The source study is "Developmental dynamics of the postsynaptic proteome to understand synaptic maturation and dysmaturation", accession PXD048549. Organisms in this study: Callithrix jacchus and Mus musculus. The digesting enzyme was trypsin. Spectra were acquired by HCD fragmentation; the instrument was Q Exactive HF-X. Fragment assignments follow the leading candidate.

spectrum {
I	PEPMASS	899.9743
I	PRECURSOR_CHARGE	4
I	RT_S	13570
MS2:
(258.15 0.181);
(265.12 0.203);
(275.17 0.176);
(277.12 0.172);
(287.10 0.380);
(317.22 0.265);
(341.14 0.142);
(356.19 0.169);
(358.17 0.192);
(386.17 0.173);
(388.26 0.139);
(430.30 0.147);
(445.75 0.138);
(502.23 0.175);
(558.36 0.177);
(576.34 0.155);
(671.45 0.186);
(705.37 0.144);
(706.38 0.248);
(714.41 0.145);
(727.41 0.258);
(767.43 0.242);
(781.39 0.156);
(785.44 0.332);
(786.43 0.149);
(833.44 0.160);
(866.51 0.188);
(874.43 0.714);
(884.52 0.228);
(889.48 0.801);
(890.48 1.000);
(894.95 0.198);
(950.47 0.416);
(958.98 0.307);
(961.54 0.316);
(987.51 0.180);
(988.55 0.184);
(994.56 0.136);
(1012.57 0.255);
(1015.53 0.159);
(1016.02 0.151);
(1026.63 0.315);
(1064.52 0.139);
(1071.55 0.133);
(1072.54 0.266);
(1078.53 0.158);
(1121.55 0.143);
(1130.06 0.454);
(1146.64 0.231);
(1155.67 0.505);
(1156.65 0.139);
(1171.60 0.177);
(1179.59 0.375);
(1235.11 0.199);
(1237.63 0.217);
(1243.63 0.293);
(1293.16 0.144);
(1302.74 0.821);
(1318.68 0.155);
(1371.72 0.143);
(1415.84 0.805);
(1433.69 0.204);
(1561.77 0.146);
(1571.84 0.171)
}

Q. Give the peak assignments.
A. 275.17 = y2 +QK, 388.26 = y3 +L, 576.34 = y5 +TS, 705.37 = y6 +E, 833.44 = y7 +Q, 961.54 = y8 +K, 1318.68 = y11 +DLE, 1433.69 = y12 +D, 1561.77 = y13 +Q, 781.39 = y13²⁺, 894.95 = y15²⁺ +NL, 958.98 = y16²⁺ +Q, 1015.53 = y17²⁺ +L, 1072.54 = y18²⁺ +N, 1130.06 = y19²⁺ +D, 1179.59 = y20²⁺ +V, 1243.63 = y21²⁺ +Q, 1293.16 = y22²⁺ +V, 1071.55 = y28³⁺, 714.41 = b7, 785.44 = b8 +A, 884.52 = b9 +V, 1012.57 = b10 +Q, 258.15 = y2-NH3, 950.47 = y16-NH3²⁺, 1121.55 = y19-NH3²⁺, 1235.11 = y21-NH3²⁺, 767.43 = b8-H2O, 866.51 = b9-H2O, 994.56 = b10-H2O, 356.19 = int(QVQ)

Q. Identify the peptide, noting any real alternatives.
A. LLTGSLEAVQVQVDNLQNLQDDLEKQETSLQK
Posterior probability: 0.99
Not ruled out: none found

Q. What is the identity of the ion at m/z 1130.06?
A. The signal at m/z 1130.06 is annotated y19²⁺: the last 19 residues (DNLQNLQDDLEKQETSLQK), charge 2+.

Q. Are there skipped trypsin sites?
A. 1 missed: after K25.

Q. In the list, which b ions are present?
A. b7, b8, b9 and b10.

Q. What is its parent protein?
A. Nesprin-1 (SYNE1, U3E960, Callithrix jacchus), residues 7158 to 7189.